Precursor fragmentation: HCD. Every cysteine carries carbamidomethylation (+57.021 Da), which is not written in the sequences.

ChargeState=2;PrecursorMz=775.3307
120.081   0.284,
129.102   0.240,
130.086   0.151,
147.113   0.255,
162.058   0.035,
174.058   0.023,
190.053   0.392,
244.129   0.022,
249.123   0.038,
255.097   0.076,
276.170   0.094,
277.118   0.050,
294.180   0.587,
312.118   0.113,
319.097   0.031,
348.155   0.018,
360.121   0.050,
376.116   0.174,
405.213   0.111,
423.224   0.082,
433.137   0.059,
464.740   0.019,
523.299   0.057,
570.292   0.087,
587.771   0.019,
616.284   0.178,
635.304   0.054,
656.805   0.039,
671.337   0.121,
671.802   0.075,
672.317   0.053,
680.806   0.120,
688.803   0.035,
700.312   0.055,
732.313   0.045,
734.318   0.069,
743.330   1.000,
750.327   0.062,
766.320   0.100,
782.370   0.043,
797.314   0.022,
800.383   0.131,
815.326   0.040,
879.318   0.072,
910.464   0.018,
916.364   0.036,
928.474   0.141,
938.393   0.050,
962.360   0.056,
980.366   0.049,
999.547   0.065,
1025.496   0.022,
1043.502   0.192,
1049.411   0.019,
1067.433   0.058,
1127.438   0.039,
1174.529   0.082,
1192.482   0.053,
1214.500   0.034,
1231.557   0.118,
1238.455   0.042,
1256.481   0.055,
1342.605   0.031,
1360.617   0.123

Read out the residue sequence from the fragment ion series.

The neutral mass is 1548.647 Da for the 2+ precursor at m/z 775.3307.

Start at 19.018 (water plus a proton) and follow the y series from the C-terminus:
y1 147.113: +128.095 = K
y2 294.180: +147.067 = F
y3 423.224: +129.044 = E
y4 570.292: +147.068 = F
y5 671.337: +101.045 = T
y6 800.383: +129.046 = E
y7 928.474: +128.091 = K
y8 1043.502: +115.028 = D
y9 1174.529: +131.027 = M
y10 1231.557: +57.028 = G
y11 1360.617: +129.060 = E
Gap from the last y ion to MH+: 189.04 = M(+15.99) with the terminal +42.01

For the b series, read from the N-terminus and start from a proton (1.007):
b1 190.053: +189.046 = M(+15.99) with the terminal +42.01
b2 319.097: +129.044 = E
b3 376.116: +57.019 = G
b 879.318: +503.202 = a gap of unknown composition
b 980.366: +101.048 = T
b 1127.438: +147.072 = F
b 1256.481: +129.043 = E
Interval from the last b ion to the full peptide (MH+ less H2O): 275.16 = a gap that may be F + K (this step gives no order)

The assignment is [Acetyl]-M[Oxidation]EGMDKETFEFK, and calculation gives its mass as 1548.648 Da.

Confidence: confident, 99%
Labelled peaks: 147.113: y(1) | 294.180: y(2) | 423.224: y(3) | 570.292: y(4) | 671.337: y(5) | 800.383: y(6) | 928.474: y(7) | 464.740: y(7)(2+) | 1043.502: y(8) | 1174.529: y(9) | 587.771: y(9)(2+) | 1231.557: y(10) | 616.284: y(10)(2+) | 1360.617: y(11) | 680.806: y(11)(2+) | 190.053: b(1) | 319.097: b(2) | 376.116: b(3) | 879.318: b(7) | 980.366: b(8) | 1127.438: b(9) | 1256.481: b(10) | 129.102: y(1)-H2O | 130.086: y(1)-NH3 | 276.170: y(2)-H2O | 405.213: y(3)-H2O | 782.370: y(6)-H2O | 910.464: y(7)-H2O | 1025.496: y(8)-H2O | 1342.605: y(11)-H2O | 671.802: y(11)-H2O(2+) | 255.097: b(2)-CH4SO | 312.118: b(3)-CH4SO | 815.326: b(7)-CH4SO | 916.364: b(8)-CH4SO | 962.360: b(8)-H2O | 1192.482: b(10)-CH4SO | 1238.455: b(10)-H2O | 162.058: a(1) | 743.330: precursor-CH4SO(2+) | 766.320: precursor-H2O(2+) | 244.129: internal DK | 249.123: internal TF | 277.118: internal FE | 433.137: internal EGMD | 120.081: imm. F